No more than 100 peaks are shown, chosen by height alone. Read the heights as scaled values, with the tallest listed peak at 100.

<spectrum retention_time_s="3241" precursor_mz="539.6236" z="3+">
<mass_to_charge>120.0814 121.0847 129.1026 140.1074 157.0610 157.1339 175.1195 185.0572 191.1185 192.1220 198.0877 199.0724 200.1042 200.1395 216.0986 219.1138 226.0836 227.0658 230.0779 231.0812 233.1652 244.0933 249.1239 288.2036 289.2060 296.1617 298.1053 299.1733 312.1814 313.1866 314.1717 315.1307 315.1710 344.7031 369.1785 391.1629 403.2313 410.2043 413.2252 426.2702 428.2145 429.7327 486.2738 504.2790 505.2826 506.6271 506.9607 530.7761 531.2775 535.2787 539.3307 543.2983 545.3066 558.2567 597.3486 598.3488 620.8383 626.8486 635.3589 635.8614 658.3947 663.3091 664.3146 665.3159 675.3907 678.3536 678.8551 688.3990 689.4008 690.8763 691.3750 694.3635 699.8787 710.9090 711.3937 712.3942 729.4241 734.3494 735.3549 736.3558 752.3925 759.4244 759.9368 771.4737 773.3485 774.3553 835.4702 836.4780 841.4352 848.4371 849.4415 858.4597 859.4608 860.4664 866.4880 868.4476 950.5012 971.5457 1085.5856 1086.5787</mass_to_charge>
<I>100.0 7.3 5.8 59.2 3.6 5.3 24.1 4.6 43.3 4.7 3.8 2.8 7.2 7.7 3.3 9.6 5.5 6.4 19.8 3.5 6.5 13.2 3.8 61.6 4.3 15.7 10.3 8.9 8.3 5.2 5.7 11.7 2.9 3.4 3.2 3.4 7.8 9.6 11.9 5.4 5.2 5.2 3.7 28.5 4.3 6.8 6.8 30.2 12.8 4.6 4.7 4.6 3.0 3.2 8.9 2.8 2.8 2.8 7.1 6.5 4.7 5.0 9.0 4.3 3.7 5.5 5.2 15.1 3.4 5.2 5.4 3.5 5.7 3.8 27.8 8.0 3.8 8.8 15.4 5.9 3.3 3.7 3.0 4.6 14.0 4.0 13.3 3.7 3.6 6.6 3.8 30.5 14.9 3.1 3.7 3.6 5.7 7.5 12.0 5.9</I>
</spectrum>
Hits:
1) AFEK[+56.0262]NIFNK[+56.0262]THR (prob. 90%)
Formula: C74H113N21O20
Calculated monoisotopic mass: 1615.8471 Da
Precursor mass error: +1.2 ppm
Bonds covered: 10 of 11
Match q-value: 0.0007
From protein: Coatomer subunit zeta-1 (COPZ1, P61923)
Residues: 43-54
Neutral mass: 1615.849 Da
Peak annotations: 120.0814 = immonium F | 121.0847 = immonium F M+1 | 175.1195 = y1 | 191.1185 = a2 | 192.1220 = a2 M+1 | 219.1138 = b2 | 299.1733 = y4²⁺ | 312.1814 = y2 | 410.2043 = int(EK[+56.0262]N-H2O) | 413.2252 = y3 | 428.2145 = int(EK[+56.0262]N) | 429.7327 = y6²⁺ | 486.2738 = y7²⁺ | 543.2983 = y8²⁺ | 597.3486 = y4 | 598.3488 = y4 M+1 | 626.8486 = y9-NH3²⁺ | 635.3589 = y9²⁺ | 635.8614 = y9²⁺ M+1 | 690.8763 = y10-H2O²⁺ | 691.3750 = y10-NH3²⁺ | 694.3635 = y5-NH3 | 699.8787 = y10²⁺ | 711.3937 = y5 | 712.3942 = y5 M+1 | 841.4352 = y6-NH3 | 858.4597 = y6 | 859.4608 = y6 M+1 | 860.4664 = y6 M+2 | 971.5457 = y7 | 1085.5856 = y8

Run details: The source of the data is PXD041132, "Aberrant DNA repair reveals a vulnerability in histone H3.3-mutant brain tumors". The sample analysed here came from Homo sapiens. The sample: strain: U2OS; material: cells (histone gel bands from total extract). The digesting enzyme was trypsin. Instrument and fragmentation method: Q Exactive HF, HCD.